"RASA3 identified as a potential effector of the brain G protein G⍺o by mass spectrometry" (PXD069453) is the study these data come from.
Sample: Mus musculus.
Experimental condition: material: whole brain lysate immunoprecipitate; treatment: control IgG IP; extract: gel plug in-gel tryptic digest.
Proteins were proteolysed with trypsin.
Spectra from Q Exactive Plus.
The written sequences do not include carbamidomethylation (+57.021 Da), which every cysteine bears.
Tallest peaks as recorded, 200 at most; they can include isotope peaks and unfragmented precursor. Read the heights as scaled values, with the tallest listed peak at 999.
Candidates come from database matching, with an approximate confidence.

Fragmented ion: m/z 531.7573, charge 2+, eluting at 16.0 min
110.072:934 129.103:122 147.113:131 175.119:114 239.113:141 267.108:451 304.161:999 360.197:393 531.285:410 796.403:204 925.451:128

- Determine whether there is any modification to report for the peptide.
  Nope.

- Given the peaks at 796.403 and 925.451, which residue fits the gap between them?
  Measured gap 129.048 versus residue mass 129.043: a match to glutamate (E).

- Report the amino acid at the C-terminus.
  The residue is arginine (R).

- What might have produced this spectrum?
  HEIAHDGQR
How sure: high
Competing matches: none found

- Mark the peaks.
  y1 at 175.119 | y3 at 360.197 | y7 at 796.403 | y8 at 925.451 | b2 at 267.108 | a2 at 239.113 | imm H at 110.072

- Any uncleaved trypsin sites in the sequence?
  There are none.